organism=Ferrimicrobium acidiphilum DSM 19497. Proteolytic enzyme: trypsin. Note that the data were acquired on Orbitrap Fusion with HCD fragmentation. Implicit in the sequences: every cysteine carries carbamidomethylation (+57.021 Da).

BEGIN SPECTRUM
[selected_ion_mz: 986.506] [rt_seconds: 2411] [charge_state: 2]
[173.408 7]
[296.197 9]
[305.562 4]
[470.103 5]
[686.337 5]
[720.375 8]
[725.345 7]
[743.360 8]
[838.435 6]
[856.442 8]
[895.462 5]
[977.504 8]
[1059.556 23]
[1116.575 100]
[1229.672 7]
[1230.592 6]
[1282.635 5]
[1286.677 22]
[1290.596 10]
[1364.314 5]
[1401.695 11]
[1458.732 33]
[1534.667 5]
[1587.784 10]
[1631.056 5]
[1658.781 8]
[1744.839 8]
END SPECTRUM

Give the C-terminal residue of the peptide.
Arginine, written R.

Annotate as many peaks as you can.
y6 = 720.375, y9 = 1059.556, y10 = 1116.575, y11 = 1229.672, y12 = 1286.677, y13 = 1401.695, y14 = 1458.732, y15 = 1587.784, y16 = 1658.781, b7 = 686.337, b8 = 743.360, b9 = 856.442, b3-H2O = 296.197, b8-H2O = 725.345, b9-H2O = 838.435, b10-H2O = 895.462, parent-H2O^2 = 977.504

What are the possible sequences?
1. ITVAEGDGIGPEIMEATLR: secure, 99%

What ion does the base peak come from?
The ion at m/z 1116.575 is y10, corresponding to the last 10 residues (GPEIMEATLR), charge 1+.

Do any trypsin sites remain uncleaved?
There are none.

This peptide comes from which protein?
Isocitrate dehydrogenase [NADP] (icd1, A0A0D8FWG7), residues 9 to 27.